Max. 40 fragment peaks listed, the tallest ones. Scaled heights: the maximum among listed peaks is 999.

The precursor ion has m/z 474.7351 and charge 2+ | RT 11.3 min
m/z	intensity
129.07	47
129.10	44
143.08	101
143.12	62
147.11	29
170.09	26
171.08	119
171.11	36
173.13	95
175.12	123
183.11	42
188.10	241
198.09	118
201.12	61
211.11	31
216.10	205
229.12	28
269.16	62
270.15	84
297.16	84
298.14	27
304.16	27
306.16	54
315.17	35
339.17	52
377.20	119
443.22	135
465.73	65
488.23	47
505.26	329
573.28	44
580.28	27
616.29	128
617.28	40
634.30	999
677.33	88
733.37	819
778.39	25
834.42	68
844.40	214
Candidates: {"NTVEQAMR": "firm, 99%"}
Mods: none | Formula: C37H65N13O14S | Intensity explained: 75% | Bond coverage: 7 of 7 | Organism: Nitratidesulfovibrio vulgaris | Neutral mass: 947.456 Da | Residues whose order the peaks leave open: none
Fragment ions:
175.12: y1
306.16: y2
377.20: y3
505.26: y4
634.30: y5
733.37: y6
834.42: y7
216.10: b2
315.17: b3
488.23: y4-NH3
616.29: y5-H2O
198.09: b2-H2O
297.16: b3-H2O
298.14: b3-NH3
188.10: a2
465.73: precursor-H2O++
173.13: int. TV-CO
183.11: int. TV-H2O
201.12: int. TV
211.11: int. VE-H2O
229.12: int. VE

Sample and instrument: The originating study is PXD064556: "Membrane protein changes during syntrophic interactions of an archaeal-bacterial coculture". The study's record names Nitratidesulfovibrio vulgaris str. Hildenborough and Methanococcus maripaludis S2. Sample details: material: whole cells; medium: CCMA medium, anaerobic, 37 °C; time: stationary phase. Cleavage enzyme: trypsin. The instrument was Orbitrap Exploris 480, and the fragmentation method was HCD.